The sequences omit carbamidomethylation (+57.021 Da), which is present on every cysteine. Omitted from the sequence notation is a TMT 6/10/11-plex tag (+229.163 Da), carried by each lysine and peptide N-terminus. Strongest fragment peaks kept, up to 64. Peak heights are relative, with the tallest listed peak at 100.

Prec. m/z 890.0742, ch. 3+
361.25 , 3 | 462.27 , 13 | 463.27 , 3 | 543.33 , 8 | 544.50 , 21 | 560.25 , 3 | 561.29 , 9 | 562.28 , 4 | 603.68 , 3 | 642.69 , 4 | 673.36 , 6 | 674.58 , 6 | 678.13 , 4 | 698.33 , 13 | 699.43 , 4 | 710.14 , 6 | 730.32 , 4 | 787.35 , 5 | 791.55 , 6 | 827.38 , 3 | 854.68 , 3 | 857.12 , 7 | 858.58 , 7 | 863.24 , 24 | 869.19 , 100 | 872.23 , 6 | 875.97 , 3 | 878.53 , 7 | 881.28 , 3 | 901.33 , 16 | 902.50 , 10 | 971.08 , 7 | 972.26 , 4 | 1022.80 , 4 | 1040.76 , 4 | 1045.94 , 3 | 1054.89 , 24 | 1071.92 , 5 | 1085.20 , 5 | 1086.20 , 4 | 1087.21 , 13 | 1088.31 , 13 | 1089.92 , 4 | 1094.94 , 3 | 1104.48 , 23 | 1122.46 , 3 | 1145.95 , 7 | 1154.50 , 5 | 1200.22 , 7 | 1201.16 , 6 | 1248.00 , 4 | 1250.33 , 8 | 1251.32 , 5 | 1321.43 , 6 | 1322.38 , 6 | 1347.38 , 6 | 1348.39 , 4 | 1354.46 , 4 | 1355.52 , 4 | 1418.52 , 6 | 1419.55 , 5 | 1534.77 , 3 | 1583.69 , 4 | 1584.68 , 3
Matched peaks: y2 (361.25) | y3 (462.27) | y3 M+1 (463.27) | b9(2+) (544.50) | b4 (560.25) | y4 (561.29) | y4 M+1 (562.28) | b5 (673.36) | y5 (698.33) | y5 M+1 (699.43) | b6 (730.32) | b7 (787.35) | y6 (827.38) | b8 (901.33) | b8 M+1 (902.50) | y18(2+) or b18(2+) (1054.89) | b9 (1087.21) | b19(2+) (1104.48) | b20(2+) (1154.50) | b10 (1250.33) | b10 M+1 (1251.32) | b11 (1321.43) | b11 M+1 (1322.38) | y11 (1347.38) | y11 M+1 (1348.39) | y12 (1418.52) | y12 M+1 (1419.55) | b13 (1583.69) | b13 M+1 (1584.68)
Proposed sequence: SEGGLGGNWYAM(ox)DNSGEHVTWR - almost certain
Modified residues: oxidation on M12
Calculated monoisotopic mass: 2667.1975 Da
Share of listed intensity explained: 44%
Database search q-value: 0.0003
From protein: Cation-independent mannose-6-phosphate receptor (IGF2R, P11717)
Residues: 786-807
Observed mass: 2667.201 Da
Residues the ladder does not order: S1-G4, M12-D13, N14-G16, W21-R22

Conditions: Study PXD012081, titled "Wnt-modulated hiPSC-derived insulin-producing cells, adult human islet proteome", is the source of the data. organism=Homo sapiens. Recorded for this sample: run type: fraction series; material: hiPSC-derived pancreatic endocrine cells and adult pancreatic islets (mixed in TMT pool); extract: basic pH reversed-phase peptide fraction. The digest was prepared with trypsin. Instrument: Orbitrap Fusion, CID. Low-resolution MS/MS; allow 0.5 m/z on fragment masses.